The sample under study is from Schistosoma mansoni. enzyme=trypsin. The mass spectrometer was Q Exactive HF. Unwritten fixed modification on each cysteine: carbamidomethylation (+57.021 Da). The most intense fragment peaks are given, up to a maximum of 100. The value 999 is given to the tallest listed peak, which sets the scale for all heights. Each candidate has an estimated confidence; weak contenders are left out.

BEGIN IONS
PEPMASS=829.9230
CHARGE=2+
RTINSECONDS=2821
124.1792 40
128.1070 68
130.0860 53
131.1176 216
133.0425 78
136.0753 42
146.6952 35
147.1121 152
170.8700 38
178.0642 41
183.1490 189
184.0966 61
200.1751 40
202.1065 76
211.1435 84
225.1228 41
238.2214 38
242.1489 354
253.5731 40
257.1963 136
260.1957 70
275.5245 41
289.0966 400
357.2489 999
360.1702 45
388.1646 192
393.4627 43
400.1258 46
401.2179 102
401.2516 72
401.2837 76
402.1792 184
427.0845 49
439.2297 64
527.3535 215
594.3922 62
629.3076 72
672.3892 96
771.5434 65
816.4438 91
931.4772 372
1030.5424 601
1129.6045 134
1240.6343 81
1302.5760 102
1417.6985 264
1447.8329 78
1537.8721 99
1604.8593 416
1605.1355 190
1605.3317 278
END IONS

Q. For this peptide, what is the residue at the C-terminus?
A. Lysine [K].

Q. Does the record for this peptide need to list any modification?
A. Yep: deamidation on N10.

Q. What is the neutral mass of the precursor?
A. By the relation M = (m/z − 1.00728) × 2, M is 1657.831 Da.

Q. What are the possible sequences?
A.
  LQCQVVDSSN[Deamidated]GIPIK, probability 95%

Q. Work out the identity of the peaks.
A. 130.0860 [y1-NH3+]; 133.0425 [imm C(cam)]; 147.1121 [y1+]; 183.1490 [internal IP-CO]; 211.1435 [internal IP]; 225.1228 [b2-NH3+]; 242.1489 [b2+]; 260.1957 [y2+]; 289.0966 [internal QC]; 357.2489 [y3+]; 388.1646 [internal CQV]; 402.1792 [b3+]; 527.3535 [y5+]; 629.3076 [b5+]; 816.4438 [y8+]; 931.4772 [y9+]; 1030.5424 [y10+]; 1129.6045 [y11+]; 1240.6343 [y12-NH3+]; 1417.6985 [y13+]

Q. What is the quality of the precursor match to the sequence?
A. The mass error is -1.9 ppm, as the calculated m/z is 829.9245.

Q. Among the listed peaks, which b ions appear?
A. b2, b3 and b5.